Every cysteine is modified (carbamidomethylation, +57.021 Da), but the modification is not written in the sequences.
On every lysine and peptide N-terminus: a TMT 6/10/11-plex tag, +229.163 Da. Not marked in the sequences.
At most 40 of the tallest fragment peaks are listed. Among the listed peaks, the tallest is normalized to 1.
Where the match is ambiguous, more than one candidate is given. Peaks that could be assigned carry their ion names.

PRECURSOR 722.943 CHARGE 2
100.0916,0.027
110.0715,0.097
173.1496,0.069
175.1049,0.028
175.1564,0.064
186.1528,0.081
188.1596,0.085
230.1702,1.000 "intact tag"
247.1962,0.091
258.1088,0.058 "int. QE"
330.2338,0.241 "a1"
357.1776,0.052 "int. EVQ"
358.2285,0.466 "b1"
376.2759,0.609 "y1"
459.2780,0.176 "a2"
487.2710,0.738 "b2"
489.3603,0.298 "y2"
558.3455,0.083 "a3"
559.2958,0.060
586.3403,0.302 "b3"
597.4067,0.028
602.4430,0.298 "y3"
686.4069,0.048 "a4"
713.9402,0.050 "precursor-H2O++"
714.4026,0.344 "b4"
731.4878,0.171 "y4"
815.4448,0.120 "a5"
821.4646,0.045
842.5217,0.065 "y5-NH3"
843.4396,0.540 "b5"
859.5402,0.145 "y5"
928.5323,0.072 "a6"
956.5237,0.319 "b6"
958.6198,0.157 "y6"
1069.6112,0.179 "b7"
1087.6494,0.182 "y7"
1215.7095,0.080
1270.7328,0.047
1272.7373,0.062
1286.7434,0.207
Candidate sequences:
#1 QEVQELLK: 0.99
Modifications: only the fixed ones
Molecular formula: C59[13C]8H115N13[15N]2O19
Theoretical neutral mass: 1443.8703 Da
Share of listed intensity explained: 86%
Observed mass: 1443.871 Da

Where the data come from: Biological source: Homo sapiens. Sample details: material: secretome (cell culture supernatant). Digested with trypsin. Data acquired on Q Exactive.